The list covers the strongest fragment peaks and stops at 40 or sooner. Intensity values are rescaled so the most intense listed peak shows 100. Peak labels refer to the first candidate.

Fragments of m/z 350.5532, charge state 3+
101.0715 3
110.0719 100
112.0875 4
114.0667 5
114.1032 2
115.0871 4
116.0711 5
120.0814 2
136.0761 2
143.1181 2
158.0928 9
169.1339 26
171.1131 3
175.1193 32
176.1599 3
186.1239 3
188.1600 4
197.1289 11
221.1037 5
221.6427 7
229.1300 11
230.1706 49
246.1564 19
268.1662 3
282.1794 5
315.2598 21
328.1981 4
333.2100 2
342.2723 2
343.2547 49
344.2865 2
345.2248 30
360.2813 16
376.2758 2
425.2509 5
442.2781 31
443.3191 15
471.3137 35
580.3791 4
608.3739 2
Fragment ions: 175.1193 y1 +R, 246.1564 y2 +A, 345.2248 y3 +V, 442.2781 y4 +P, 221.6427 y4(2+), 343.2547 b1 +[TMT6plex]-L, 471.3137 b2 +Q, 608.3739 b3 +H, 158.0928 y1-NH3, 229.1300 y2-NH3, 328.1981 y3-NH3, 425.2509 y4-NH3, 315.2598 a1, 443.3191 a2, 580.3791 a3, 143.1181 int(VA-CO), 169.1339 int(PV-CO), 171.1131 int(VA), 197.1289 int(PV), 268.1662 int(PVA), 101.0715 immonium Q, 110.0719 immonium H, 112.0875 immonium R-NH3, 230.1706 intact tag
Leading candidate: [TMT6plex]-LQHPVAR 99%
PTMs: a TMT 6/10/11-plex tag on the N-terminus
Molecular formula: C44[13C]4H81N14[15N]O11
Calculated mass: 1048.6345 Da
Precursor mass error: +3.2 ppm
Explained intensity: 88%
Bond coverage: 6 of 6
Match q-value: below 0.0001

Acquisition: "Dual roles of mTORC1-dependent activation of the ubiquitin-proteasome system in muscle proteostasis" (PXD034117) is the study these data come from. The sample under study is from Mus musculus. Sample details: material: skeletal muscle. Peptides were generated by digestion with trypsin. Which instrument? Q Exactive HF.